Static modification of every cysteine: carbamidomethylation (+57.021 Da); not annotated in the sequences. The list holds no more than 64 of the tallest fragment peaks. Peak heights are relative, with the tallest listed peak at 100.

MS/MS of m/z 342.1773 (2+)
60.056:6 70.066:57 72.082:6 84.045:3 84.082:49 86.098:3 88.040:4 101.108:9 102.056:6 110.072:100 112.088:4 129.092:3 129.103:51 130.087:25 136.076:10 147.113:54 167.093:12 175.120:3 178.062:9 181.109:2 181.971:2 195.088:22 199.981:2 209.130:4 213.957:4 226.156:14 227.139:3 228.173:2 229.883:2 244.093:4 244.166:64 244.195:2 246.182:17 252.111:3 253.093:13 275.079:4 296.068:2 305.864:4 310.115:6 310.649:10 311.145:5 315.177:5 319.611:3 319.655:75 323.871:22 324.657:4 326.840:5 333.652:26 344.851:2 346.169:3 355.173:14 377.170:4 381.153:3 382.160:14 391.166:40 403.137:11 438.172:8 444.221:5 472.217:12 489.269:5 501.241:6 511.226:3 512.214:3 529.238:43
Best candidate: GHGADVK (confidence 0.80)
Precursor neutral mass: 682.340 Da
Peak assignments: 72.082 [Imm-V]; 84.082 [Imm-K-NH3]; 88.040 [Imm-D]; 101.108 [Imm-K]; 110.072 [Imm-H]; 129.103 [y_1-H2O]; 130.087 [y_1-NH3]; 147.113 [y_1]; 167.093 [a_2]; 195.088 [b_2]; 228.173 [y_2-H2O]; 244.093 [internal GAD]; 246.182 [y_2]; 252.111 [b_3]; 381.153 [internal HGAD]; 438.172 [b_5]; 489.269 [y_5]

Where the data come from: Sample from Homo sapiens. Experimental condition: time: 7 h; method: label-free. The peptides come from proteins digested with trypsin. Peptides were fragmented with HCD.